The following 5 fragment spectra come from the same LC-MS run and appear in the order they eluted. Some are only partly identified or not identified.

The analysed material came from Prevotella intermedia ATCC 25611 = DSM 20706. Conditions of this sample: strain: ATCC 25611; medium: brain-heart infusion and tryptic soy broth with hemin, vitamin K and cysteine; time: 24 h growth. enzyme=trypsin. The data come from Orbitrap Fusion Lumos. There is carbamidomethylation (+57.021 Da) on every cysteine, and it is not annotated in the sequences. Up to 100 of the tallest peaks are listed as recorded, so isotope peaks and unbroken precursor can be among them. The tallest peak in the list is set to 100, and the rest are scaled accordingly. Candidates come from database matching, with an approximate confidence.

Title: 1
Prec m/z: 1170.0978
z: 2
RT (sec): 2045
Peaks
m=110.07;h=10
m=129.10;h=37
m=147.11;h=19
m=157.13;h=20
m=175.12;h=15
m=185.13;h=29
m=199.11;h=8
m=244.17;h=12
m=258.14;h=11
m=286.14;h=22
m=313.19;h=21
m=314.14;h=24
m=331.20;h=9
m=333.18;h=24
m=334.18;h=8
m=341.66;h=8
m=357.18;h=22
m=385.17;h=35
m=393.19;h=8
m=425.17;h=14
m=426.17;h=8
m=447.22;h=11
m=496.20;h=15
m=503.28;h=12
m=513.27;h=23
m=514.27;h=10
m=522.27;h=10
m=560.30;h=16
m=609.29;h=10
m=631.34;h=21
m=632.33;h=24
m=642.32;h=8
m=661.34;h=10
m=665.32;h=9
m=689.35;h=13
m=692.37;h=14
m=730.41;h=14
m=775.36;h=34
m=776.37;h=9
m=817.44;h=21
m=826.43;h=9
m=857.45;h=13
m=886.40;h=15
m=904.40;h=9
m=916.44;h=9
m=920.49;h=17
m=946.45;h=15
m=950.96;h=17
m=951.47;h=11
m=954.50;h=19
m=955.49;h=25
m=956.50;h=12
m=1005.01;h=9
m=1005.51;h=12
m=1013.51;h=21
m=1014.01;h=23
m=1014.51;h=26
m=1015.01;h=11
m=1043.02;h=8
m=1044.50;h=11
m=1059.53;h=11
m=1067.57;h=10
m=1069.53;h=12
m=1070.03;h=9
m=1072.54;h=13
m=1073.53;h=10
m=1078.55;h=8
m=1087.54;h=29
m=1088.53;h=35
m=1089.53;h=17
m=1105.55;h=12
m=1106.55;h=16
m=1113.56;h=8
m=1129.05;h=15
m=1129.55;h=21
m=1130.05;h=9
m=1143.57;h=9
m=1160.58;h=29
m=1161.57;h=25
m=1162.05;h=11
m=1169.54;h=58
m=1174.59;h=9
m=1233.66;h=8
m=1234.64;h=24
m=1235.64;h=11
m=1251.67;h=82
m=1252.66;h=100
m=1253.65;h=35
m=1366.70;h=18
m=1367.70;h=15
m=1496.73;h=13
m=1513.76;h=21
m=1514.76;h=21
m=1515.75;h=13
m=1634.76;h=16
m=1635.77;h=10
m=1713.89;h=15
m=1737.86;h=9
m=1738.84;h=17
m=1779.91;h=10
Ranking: unknown
Observed mass: 2338.181 Da

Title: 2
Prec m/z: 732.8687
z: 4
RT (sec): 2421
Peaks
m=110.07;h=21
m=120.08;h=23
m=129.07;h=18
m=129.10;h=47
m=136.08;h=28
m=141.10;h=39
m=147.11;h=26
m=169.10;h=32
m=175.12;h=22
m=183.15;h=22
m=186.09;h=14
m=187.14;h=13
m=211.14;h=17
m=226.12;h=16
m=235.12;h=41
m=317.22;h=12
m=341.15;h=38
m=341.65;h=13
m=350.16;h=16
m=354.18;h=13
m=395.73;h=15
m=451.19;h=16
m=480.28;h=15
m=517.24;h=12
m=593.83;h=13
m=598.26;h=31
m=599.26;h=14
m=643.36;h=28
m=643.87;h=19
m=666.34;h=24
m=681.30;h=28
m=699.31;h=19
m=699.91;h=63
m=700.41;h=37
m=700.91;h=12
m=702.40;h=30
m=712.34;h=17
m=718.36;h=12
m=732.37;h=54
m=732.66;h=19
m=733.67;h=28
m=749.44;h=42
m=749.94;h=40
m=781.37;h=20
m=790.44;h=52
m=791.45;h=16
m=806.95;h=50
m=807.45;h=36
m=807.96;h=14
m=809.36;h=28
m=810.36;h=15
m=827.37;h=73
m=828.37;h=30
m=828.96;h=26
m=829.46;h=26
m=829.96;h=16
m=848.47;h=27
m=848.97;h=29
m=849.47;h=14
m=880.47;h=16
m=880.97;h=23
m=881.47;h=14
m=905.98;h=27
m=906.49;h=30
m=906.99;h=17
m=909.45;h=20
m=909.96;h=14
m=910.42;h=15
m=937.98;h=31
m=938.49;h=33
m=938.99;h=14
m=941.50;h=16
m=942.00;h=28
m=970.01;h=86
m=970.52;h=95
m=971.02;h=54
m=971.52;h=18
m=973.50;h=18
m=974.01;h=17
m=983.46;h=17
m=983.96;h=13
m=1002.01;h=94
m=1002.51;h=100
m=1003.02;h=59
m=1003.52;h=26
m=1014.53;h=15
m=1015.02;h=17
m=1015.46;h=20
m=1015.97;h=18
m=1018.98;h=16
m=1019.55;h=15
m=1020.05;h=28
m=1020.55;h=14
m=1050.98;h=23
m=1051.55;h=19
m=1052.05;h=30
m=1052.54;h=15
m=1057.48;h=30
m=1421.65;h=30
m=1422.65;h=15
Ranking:
1. HPSEFTQVGADM(ox)DVIVLE(me)IDKENRR, 0.70
2. HPSEFTQVGADM(ox)DVIVLEID(me)KENRR, 0.15
Same sequence; the site is what is uncertain.
Observed mass: 2927.446 Da
Explained peaks, assuming the first: y17(2+)+i (1002.51) | y17-64(2+)+i (970.52) | y17(2+) (1002.01) | y17-64(2+) (970.01) | b7 (827.37) | y11(2+) (699.91) | y17(2+)+2i (1003.02) | y17-64(2+)+2i (971.02) | y13(2+) (806.95) | y12(2+) (749.44) | b2 (235.12) | y12(2+)+i (749.94) | b6-18(2+) (341.15) | y11(2+)+i (700.41) | y13(2+)+i (807.45) | y15(2+)+i (938.49) | b5 (598.26) | y15(2+) (937.98) | y18(2+)+i (1052.05) | y5 (702.40) | y15-64(2+)+i (906.49) | b7+i (828.37) | y14-64(2+)+i (848.97) | b6-18 (681.30) | b7-18 (809.36) | y10(2+) (643.36) | y18-64(2+)+i (1020.05) | y16-64(2+)+i (942.00) | y15-64(2+) (905.98) | y14-64(2+) (848.47) | y17(2+)+3i (1003.52) | F immonium (120.08) | y14(2+)+i (880.97) | y1 (175.12) | H immonium (110.07) | y10(2+)+i (643.87) | y18(2+) (1051.55) | b6 (699.31) | y16(2+) (973.50) | int(GA) (129.07) | y17-64(2+)+3i (971.52) | b9 (983.46) | y15-64(2+)+2i (906.99) | y16(2+)+i (974.01) | b4 (451.19) | y14(2+) (880.47) | b6(2+) (350.16) | y16-64(2+) (941.50) | y18-64(2+) (1019.55) | b7-18+i (810.36) | y18(2+)+2i (1052.54) | y14(2+)+2i (881.47) | y13(2+)+2i (807.96) | b5+i (599.26) | y18-64(2+)+2i (1020.55) | y15(2+)+2i (938.99) | y14-64(2+)+2i (849.47) | y9(2+) (593.83) | b6-18(2+)+i (341.65) | y11(2+)+2i (700.91)

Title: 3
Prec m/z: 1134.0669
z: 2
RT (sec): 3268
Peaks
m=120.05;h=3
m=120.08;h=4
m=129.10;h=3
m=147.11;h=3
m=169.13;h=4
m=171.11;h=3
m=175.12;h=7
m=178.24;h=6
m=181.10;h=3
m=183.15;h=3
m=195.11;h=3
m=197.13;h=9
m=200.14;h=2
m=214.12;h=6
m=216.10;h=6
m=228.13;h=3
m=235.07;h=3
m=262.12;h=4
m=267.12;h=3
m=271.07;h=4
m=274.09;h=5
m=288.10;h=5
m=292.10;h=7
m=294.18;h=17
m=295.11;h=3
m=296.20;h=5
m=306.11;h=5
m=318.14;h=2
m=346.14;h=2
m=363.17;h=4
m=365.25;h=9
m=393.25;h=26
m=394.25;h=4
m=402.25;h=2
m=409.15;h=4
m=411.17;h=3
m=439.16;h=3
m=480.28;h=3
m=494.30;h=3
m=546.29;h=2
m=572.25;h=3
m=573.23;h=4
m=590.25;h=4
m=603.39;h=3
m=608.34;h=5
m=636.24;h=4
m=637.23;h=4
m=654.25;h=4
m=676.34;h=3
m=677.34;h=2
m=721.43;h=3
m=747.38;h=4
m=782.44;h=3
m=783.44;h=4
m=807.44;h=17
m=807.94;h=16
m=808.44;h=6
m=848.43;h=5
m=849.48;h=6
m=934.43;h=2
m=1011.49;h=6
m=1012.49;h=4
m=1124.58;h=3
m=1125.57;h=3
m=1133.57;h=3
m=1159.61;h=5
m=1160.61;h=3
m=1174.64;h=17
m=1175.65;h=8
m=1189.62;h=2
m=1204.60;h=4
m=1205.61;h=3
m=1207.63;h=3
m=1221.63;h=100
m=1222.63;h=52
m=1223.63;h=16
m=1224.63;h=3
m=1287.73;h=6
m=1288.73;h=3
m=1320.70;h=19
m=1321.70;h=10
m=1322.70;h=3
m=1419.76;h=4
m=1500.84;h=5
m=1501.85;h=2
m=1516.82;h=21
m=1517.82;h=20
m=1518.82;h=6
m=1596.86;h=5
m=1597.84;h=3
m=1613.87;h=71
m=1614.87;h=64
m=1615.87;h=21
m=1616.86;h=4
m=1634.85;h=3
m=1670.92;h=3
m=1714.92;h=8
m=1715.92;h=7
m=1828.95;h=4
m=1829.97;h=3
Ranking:
1. GSM(ox)FNTPPVVPIYTAME(me)NLR, 0.90
Share of listed intensity explained: 79% | Observed mass: 2266.119 Da
Explained peaks: y10 (1221.63) | y14 (1613.87) | y14+i (1614.87) | y10+i (1222.63) | int(PPVV) (393.25) | y13 (1516.82) | y14+2i (1615.87) | y13+i (1517.82) | y11 (1320.70) | int(PPV) (294.18) | y14(2+) (807.44) | y10+2i (1223.63) | y14(2+)+i (807.94) | y11+i (1321.70) | int(PV) (197.13) | y15 (1714.92) | y1 (175.12) | b3 (292.10) | y15+i (1715.92) | y8 (1011.49) | y13+2i (1518.82) | int(NT) (216.10) | y14(2+)+2i (808.44) | b3-18 (274.09) | int(PVV) (296.20) | y7 (848.43) | b6-17 (637.23) | b6-64 (590.25) | int(PPVV)+i (394.25) | F immonium (120.08) | int(FN) (262.12) | b6-18 (636.24) | y12 (1419.76) | y10-17 (1204.60) | b6 (654.25) | y6 (747.38) | y8+i (1012.49) | int(PV-28) (169.13) | int(M(ox)FN) (409.15) | y16 (1828.95) | int(FNT) (363.17) | int(PP) (195.11) | y5 (676.34) | int(NL) (228.13) | int(M(ox)F-28) (267.12) | a4 (411.17) | y11+2i (1322.70) | y9 (1124.58) | b4 (439.16) | y10+3i (1224.63) | int(M(ox)F) (295.11) | int(PPVVPI) (603.39) | y10-17+i (1205.61) | int(SM(ox)) (235.07) | int(NL-28) (200.14) | y3 (402.25) | int(PIYTA) (546.29)

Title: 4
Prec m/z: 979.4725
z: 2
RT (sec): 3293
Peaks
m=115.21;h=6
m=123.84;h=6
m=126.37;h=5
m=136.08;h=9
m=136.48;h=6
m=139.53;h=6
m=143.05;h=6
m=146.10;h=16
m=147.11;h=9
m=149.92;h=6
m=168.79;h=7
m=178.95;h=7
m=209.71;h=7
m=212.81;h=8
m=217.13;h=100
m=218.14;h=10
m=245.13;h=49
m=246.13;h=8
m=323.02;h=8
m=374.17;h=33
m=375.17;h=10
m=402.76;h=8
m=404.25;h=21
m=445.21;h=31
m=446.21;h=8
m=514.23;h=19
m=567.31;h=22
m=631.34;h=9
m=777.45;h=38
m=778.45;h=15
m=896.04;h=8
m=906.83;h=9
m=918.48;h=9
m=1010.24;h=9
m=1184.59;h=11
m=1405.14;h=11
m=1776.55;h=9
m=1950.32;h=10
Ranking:
1. (+26)-AFEASELDYEPLYGSLK, 0.85
Share of listed intensity explained: 71% | Observed mass: 1956.930 Da
Explained peaks: a2 (217.13) | b2 (245.13) | y7 (777.45) | b3 (374.17) | b4 (445.21) | y5 (567.31) | y4 (404.25) | b5-18 (514.23) | y7+i (778.45) | y10 (1184.59) | b3+i (375.17) | a2+i (218.14) | Y immonium (136.08) | y1 (147.11) | int(PLYGSL) (631.34) | b2+i (246.13) | b4+i (446.21)

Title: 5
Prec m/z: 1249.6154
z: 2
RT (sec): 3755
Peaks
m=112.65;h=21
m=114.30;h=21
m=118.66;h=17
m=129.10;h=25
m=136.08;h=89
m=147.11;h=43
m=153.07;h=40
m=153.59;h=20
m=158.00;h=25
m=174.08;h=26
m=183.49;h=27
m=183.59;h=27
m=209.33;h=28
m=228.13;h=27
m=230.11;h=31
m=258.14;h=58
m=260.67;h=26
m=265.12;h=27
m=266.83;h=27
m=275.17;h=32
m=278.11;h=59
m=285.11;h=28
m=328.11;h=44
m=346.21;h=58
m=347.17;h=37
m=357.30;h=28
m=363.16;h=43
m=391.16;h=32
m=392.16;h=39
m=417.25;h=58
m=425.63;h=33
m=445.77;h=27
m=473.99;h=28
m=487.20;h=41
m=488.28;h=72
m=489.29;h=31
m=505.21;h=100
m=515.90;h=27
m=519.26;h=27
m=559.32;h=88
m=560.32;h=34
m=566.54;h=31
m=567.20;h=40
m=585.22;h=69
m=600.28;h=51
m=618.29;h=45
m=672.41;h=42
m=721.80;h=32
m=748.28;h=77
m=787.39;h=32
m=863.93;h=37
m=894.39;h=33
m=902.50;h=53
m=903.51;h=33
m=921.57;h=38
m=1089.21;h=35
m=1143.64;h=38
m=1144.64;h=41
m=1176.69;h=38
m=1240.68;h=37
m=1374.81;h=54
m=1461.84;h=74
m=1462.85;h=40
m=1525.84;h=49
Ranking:
1. (ac)-AGGYNIQM(ox)FSDILQTEIAAAAQK, 0.85
Share of listed intensity explained: 45% | Observed mass: 2497.216 Da
Explained peaks: b5 (505.21) | Y immonium (136.08) | y6 (559.32) | y5 (488.28) | int(GGY) (278.11) | y3 (346.21) | y2-17 (258.14) | y4 (417.25) | y9 (902.50) | b6-18 (600.28) | b6 (618.29) | a4 (363.16) | y1 (147.11) | y7 (672.41) | y11+i (1144.64) | b5-18 (487.20) | b2-18 (153.07) | y11 (1143.64) | y6+i (560.32) | y2 (275.17) | b4 (391.16) | y5+i (489.29) | y1-18 (129.10)